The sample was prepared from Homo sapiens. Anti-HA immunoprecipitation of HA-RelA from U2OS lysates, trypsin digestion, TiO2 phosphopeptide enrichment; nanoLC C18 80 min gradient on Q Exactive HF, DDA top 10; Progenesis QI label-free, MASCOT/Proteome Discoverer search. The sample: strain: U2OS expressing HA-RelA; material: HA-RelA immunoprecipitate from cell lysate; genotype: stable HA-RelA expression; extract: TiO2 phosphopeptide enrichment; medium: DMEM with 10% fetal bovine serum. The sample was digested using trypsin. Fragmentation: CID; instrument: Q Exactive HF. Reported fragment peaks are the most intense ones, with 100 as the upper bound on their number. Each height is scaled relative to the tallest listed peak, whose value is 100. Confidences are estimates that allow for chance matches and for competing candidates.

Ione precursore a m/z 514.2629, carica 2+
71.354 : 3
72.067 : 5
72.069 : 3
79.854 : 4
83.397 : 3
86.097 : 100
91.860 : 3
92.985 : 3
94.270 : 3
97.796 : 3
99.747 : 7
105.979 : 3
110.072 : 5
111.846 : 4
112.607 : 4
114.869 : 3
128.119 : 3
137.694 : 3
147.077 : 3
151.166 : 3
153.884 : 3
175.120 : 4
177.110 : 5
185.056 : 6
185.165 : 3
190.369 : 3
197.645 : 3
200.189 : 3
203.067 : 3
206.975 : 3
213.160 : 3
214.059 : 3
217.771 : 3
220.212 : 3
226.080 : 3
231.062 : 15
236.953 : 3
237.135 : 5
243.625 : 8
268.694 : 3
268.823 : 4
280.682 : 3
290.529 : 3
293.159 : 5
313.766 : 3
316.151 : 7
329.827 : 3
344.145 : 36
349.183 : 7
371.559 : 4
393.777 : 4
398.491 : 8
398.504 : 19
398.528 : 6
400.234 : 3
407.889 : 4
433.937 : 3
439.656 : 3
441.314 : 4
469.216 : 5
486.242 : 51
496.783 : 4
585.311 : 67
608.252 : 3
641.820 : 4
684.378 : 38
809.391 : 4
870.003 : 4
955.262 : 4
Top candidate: DDIVVHSSR (0.99)
Modified residues: none | Molecular formula: C42H70N14O16 | Theoretical neutral mass: 1026.5094 Da | Matched intensity: 64% | Backbone bonds with an ion: 6 of 8 | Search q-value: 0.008 | Precursor neutral mass: 1026.511 Da
Fragment matches: y1 175.120, y3 349.183, y4 486.242, y4^2+ 243.625, y5 585.311, y5^2+ 293.159, y6 684.378, b2 231.062, b3 344.145, y4-NH3 469.216, a2 203.067, a3 316.151, internal IV-CO 185.165, internal IV 213.160, internal VH 237.135, immonium L/I 86.097, immonium H 110.072